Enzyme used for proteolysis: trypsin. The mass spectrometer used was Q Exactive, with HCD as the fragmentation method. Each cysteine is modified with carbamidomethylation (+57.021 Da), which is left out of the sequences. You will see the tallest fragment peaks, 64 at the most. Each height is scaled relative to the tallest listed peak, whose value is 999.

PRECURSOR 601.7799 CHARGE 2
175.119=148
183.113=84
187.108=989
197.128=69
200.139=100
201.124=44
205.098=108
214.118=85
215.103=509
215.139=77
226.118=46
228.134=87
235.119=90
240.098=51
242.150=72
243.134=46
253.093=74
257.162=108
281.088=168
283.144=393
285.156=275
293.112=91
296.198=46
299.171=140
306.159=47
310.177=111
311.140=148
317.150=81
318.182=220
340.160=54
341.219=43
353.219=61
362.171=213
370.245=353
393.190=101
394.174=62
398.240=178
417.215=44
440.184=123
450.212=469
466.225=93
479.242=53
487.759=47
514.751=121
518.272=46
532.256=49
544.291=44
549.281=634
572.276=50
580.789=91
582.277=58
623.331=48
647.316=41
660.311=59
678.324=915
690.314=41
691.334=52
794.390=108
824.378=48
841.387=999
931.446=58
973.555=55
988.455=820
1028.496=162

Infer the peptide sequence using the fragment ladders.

Given a precursor m/z of 601.7799 and a charge of 2+, the neutral mass equals 1201.545 Da.

The y series goes from the C-terminus, and its starting value is water plus a proton (19.018):
y1 175.119: +156.101 = R
y2 306.159: +131.040 = M
y3 393.190: +87.031 = S
y4 450.212: +57.022 = G
y5 549.281: +99.069 = V
y6 678.324: +129.043 = E
y7 841.387: +163.063 = Y
y8 988.455: +147.068 = F
The last y ion falls 214.10 short of MH+, which corresponds to possibly D + V (order not shown)

b ladder, read from the N-terminal end, beginning with a proton (1.007):
b2 215.103: +214.096 = possibly D + V (order not shown)
b3 362.171: +147.068 = F

Putting the steps together: {214.096}FYEVGSMR. This is not a full sequence.

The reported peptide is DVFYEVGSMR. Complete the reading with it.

214.096 = DV (calculated 214.095)
Peptide mass: 1201.544 Da (calculated).

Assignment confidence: confident, 99%
What each peak is:
175.119,y1 +R
306.159,y2 +M
393.190,y3 +S
450.212,y4 +G
549.281,y5 +V
678.324,y6 +E
841.387,y7 +Y
988.455,y8 +F
215.103,b2 +DV
362.171,b3 +F
532.256,y5-17
660.311,y6-18
187.108,a2
283.144,internal FY-28
293.112,internal YE
311.140,internal FY
440.184,internal FYE